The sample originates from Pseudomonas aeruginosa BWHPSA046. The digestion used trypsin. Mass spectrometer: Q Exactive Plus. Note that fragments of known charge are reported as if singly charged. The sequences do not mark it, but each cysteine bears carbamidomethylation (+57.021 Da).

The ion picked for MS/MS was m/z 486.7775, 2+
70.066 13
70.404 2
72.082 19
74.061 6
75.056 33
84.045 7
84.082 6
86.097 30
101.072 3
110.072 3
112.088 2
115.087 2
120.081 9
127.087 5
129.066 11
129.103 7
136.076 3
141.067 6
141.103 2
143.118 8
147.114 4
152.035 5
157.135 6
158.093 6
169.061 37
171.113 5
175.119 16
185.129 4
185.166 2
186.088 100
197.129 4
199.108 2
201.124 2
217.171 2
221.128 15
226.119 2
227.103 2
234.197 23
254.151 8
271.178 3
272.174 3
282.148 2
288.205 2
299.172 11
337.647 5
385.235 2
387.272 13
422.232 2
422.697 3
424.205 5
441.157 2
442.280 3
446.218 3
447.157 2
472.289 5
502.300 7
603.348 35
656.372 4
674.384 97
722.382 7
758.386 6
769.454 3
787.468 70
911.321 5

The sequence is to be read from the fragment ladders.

Precursor: m/z 486.7775; charge: 2+; neutral mass: 971.540 Da.

With water plus a proton (19.018) as the starting point, the y ladder from the C-terminus reads:
y1 175.119: +156.101 = R
y2 288.205: +113.086 = L/I
y3 387.272: +99.067 = V
y4 502.300: +115.028 = D
y5 603.348: +101.048 = T
y6 674.384: +71.036 = A
y7 787.468: +113.084 = L/I
Taking the last y ion from MH+ leaves 185.08 = a gap that fits A + N, or G + Q (order open)

The b ladder begins at 1.007 (a proton) and is read from the N-terminus:
b2 186.088: +185.081 = a gap that fits A + N, or G + Q (order open)
b3 299.172: +113.084 = L/I

Reading, N- to C-terminus: [185.081 Da]LATDVLR (unresolved stretches are given as masses). Each L may be isoleucine.

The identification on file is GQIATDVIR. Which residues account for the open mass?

GQ weighs 185.080, for the gap of 185.081.
The whole peptide comes to 971.540 Da, against 971.540 measured.

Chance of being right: 0.99
Annotation: 175.119 [y_1]; 288.205 [y_2]; 387.272 [y_3]; 502.300 [y_4]; 603.348 [y_5]; 674.384 [y_6]; 787.468 [y_7]; 186.088 [b_2]; 299.172 [b_3]; 656.372 [y_6-H2O]; 769.454 [y_7-H2O]; 385.235 [y_7-H2O^2]; 169.061 [b_2-NH3]; 282.148 [b_3-NH3]; 158.093 [a_2]; 271.178 [a_3]; 157.135 [IA-CO internal]; 185.129 [IA internal]; 72.082 [Imm-V]; 74.061 [Imm-T]; 84.045 [Imm-Q-NH3]; 86.097 [Imm-L/I]; 101.072 [Imm-Q]; 112.088 [Imm-R-NH3]